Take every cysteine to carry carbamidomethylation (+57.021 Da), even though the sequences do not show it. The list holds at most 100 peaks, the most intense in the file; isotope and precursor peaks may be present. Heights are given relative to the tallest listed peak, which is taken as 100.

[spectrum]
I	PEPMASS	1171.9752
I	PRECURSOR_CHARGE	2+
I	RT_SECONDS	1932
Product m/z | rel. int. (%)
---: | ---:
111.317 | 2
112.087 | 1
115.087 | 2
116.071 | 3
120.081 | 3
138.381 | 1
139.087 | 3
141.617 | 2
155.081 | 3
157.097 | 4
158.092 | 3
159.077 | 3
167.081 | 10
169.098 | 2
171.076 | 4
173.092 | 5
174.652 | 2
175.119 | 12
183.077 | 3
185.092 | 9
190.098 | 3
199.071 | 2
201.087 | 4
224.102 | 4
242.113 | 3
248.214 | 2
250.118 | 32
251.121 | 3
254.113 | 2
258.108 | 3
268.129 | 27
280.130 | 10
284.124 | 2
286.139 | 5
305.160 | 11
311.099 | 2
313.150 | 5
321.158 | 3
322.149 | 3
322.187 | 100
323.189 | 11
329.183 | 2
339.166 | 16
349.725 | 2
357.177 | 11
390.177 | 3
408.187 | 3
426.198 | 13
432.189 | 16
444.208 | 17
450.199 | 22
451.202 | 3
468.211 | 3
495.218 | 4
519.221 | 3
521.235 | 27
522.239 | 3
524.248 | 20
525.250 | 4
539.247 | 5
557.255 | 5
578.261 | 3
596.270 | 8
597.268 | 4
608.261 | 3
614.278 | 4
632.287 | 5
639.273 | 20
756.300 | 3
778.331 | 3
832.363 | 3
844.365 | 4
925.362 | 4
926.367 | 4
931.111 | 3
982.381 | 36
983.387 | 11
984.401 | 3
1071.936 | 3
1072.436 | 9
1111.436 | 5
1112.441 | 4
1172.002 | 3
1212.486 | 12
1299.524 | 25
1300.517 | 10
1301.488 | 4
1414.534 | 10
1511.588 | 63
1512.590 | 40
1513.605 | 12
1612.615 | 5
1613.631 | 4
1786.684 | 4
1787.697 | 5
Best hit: EAPSTASSTPDSTEGGNDDSDFR (0.99)
Mass error: -2.6 ppm
Explained intensity: 68%
Backbone bonds with an ion: 14 of 22
Source protein: Reticulon-2 (RTN2, O75298)
Protein's organism: Homo sapiens
Assignments: Imm-R-NH3 112.09, Imm-F 120.08, internal PS-CO 157.10, y1-NH3 158.09, internal AS 159.08, internal PS-H2O 167.08, internal AP 169.10, a2 173.09, y1 175.12, b2-H2O 183.08, internal PS 185.09, b2 201.09, internal PST-H2O 268.13, b3-H2O 280.13, internal PST 286.14, y2-NH3 305.16, y2 322.19, y2 isotope 323.19, internal APST 357.18, internal PSTAS 444.21, b5-H2O 468.21, y4 524.25, y4 isotope 525.25, b6-H2O 539.25, b6 557.26, y5 639.27, y14^2+ 756.30, b9 832.36, y8 925.36, y8 isotope 926.37, y9 982.38, y9 isotope 983.39, y21^2+ 1071.94, y10 1111.44, y10 isotope 1112.44, y11 1212.49, y12 1299.52, y12 isotope 1300.52, y13 1414.53, y14 1511.59, y14 isotope 1512.59, y14 2nd isotope 1513.61, y15 1612.62, y15 isotope 1613.63, y17 1786.68, y17 isotope 1787.70

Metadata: The origin of the sample is Homo sapiens. For digestion, trypsin was used. Fragment ions were generated by HCD.